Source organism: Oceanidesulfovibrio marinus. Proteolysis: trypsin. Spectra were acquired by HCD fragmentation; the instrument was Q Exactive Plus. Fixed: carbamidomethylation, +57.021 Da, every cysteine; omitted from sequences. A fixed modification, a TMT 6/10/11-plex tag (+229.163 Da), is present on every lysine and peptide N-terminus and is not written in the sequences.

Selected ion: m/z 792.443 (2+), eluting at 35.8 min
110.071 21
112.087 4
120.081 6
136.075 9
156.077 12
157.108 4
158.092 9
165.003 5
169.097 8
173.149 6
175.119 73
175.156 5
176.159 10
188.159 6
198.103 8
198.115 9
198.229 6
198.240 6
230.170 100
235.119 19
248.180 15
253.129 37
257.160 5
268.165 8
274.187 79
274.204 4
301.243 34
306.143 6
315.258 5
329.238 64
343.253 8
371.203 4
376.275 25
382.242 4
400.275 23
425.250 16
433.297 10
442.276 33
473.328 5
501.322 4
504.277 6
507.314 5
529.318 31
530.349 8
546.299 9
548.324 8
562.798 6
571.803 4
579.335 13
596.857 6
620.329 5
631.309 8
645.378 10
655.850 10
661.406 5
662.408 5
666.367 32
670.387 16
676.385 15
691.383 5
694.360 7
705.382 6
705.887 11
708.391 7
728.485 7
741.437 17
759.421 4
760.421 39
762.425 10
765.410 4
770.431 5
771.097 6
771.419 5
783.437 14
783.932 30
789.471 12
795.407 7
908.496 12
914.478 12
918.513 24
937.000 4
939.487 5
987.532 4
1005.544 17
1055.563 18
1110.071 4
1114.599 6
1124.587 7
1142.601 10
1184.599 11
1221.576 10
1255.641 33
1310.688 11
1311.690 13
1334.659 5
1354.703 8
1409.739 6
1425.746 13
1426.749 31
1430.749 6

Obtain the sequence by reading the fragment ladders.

Precursor at m/z 792.443 and 2+, hence neutral mass 1582.871 Da.

Starting from water plus a proton (19.018), the y series reads from the C-terminus:
y1 175.119: +156.101 = R
y2 274.187: +99.068 = V
y4 442.276: +168.089 = a gap consistent with A + P
y5 579.335: +137.059 = H
y6 666.367: +87.032 = S
y7 795.407: +129.040 = E
y8 908.496: +113.089 = L/I
y9 1055.563: +147.067 = F
y10 1184.599: +129.036 = E
y11 1255.641: +71.042 = A
From the final y ion to the whole peptide (MH+): 328.24 = V with the terminal +229.16

b series, N-terminal end first, starting from the mass of a proton (1.007):
b1 329.238: +328.231 = V with the terminal +229.16
b2 400.275: +71.037 = A
b3 529.318: +129.043 = E
b4 676.385: +147.067 = F
b5 789.471: +113.086 = L/I
b6 918.513: +129.042 = E
b7 1005.544: +87.031 = S
b8 1142.601: +137.057 = H
b10 1310.688: +168.087 = a gap consistent with A + P
From the final b ion to the whole peptide (MH+ minus water): 255.18 = a gap consistent with R + V

Result: VAEFLESH{168.087}VR, incomplete where a mass is shown. L stands for leucine or isoleucine, which have the same mass.

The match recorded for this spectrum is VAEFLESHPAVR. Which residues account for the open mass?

PA weighs 168.090, for the gap of 168.087.
Its calculated mass is 1582.867 Da, and the precursor gives 1582.871.

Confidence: almost certain, 99%
Peak labels:
230.170	whole tag
274.187	y(2)
175.119	y(1)
329.238	b(1)
301.243	a(1)
442.276	y(4)
1255.641	y(11)
666.367	y(6)
529.318	b(3)
783.932	precursor-NH3 2+
918.513	b(6)
400.275	b(2)
110.071	imm(H)
235.119	int(HP)
1055.563	y(9)
1005.544	b(7)
425.250	y(4)-NH3
676.385	b(4)
783.437	precursor-H2O 2+
1311.690	b(10) isotope
579.335	y(5)
908.496	y(8)
789.471	b(5)
1310.688	b(10)
1184.599	y(10)
655.850	b(10) 2+
1142.601	b(8)
158.092	y(1)-NH3
169.097	int(PA)
268.165	int(PAV)
795.407	y(7)
1124.587	b(8)-H2O
120.081	imm(F)
562.798	b(8)-H2O 2+
705.382	b(11) 2+
257.160	y(2)-NH3
620.329	b(9) 2+
112.087	imm(R-NH3)
571.803	b(8) 2+
501.322	a(3)
157.108	y(1)-H2O
987.532	b(7)-H2O